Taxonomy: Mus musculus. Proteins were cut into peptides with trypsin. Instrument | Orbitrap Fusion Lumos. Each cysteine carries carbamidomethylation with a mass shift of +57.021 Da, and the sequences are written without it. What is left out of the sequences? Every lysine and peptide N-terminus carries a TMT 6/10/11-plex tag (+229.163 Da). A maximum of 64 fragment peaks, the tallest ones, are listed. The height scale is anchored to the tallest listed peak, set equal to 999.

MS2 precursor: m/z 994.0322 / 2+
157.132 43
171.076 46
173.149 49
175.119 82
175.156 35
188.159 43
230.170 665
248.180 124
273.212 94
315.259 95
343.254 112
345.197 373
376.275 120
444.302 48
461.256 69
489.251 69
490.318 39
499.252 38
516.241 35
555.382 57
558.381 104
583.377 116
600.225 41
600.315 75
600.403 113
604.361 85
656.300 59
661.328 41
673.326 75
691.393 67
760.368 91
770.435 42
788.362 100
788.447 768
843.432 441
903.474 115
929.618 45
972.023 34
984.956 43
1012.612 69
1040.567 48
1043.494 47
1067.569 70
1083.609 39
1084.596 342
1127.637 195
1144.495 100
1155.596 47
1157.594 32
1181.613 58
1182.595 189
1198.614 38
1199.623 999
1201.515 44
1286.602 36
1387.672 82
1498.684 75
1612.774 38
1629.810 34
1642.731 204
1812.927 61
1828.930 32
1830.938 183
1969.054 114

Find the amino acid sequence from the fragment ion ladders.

Precursor neutral mass is 1986.050 Da (m/z 994.0322, charge state 2+).

y series, reading in from the C-terminus, initial value water plus a proton (19.018):
y1 376.275: +357.257 = K(+229.16)
y2 490.318: +114.043 = N
y? 604.361: +114.043 = maybe N, or G + G
y? 691.393: +87.032 = S
y? 788.447: +97.054 = P
y? 903.474: +115.027 = D
y? 1387.672: +484.198 = residues left unassigned
How far from the last y ion to MH+? 599.39 = residues left unassigned

Reading the b ions from the N-terminus, with a proton (1.007) as the start:
b1 343.254: +342.247 = L/I with the terminal +229.16
b2 444.302: +101.048 = T
b3 600.403: +156.101 = R
b? 1084.596: +484.193 = residues left unassigned
b? 1199.623: +115.027 = D

Result: LTR[gap 484.193]DPS[gap 114.043]NK, incomplete where a mass is shown. Leu and Ile weigh the same, so both are written L.

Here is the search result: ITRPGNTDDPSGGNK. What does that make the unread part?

The gap of 484.193 is PGNTD, calculated 484.192.
The gap of 114.043 is GG, calculated 114.043.
Calculated mass 1986.054 Da; observed 1986.050 Da.

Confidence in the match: 0.99
Labelled peaks:
whole tag	230.170
a1	315.259
b1	343.254
y1	376.275
b2	444.302
y2	490.318
b3-17	583.377
int(PGNTDD)	600.225
b9^2	600.315
b3	600.403
y4	604.361
y5	691.393
y6-18	770.435
y6	788.447
y7	903.474
b8-17	1067.569
b8	1084.596
b9-18	1181.613
b9-17	1182.595
b9	1199.623
y12	1387.672